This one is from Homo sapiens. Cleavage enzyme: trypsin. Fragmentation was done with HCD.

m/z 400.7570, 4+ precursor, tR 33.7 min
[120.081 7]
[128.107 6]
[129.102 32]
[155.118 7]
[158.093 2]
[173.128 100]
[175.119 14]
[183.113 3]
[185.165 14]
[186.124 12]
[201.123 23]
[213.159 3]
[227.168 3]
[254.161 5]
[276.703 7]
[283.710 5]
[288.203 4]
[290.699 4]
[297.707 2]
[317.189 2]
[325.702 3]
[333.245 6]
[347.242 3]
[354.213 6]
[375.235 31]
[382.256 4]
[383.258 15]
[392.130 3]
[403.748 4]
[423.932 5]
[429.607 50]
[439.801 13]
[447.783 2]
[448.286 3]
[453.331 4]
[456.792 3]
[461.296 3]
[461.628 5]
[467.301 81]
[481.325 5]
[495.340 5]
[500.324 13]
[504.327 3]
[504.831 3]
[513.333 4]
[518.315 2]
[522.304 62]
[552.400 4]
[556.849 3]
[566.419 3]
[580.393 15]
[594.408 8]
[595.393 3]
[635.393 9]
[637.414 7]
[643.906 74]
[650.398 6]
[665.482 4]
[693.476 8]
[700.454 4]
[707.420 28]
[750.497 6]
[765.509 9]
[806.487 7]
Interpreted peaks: 175.119 (y1+ +R), 288.203 (y2+ +I), 375.235 (y3+ +S), 522.304 (y4+ +F), 650.398 (y5+ +K), 325.702 (y5++), 707.420 (y6+ +G), 354.213 (y6++), 806.487 (y7+ +V), 403.748 (y7++), 643.906 (y11++), 429.607 (y11+++), 700.454 (y12++ +I), 467.301 (y12+++), 500.324 (y13+++ +V), 201.123 (b2+ +TV), 158.093 (y1-NH3+), 317.189 (y5-NH3++), 635.393 (y11-NH3++), 183.113 (b2-H2O+), 173.128 (a2+), 185.165 (internal VI-CO), 186.124 (internal GK), 213.159 (internal VI), 254.161 (internal PR), 382.256 (internal PRK), 481.325 (internal PRKV), 495.340 (internal IPRK), 580.393 (internal PRKVV), 637.414 (internal PRKVVG), 120.081 (imm. F)
Suggested sequence: TVIPRKVVGKFSIR
Estimated confidence: 0.99
Modifications: none; Chemical formula: C74H130N22O17; Theoretical neutral mass: 1598.9984 Da; Bond coverage: 10 of 13; Observed mass: 1598.999 Da; Order not fixed by the main ion series: P4-V7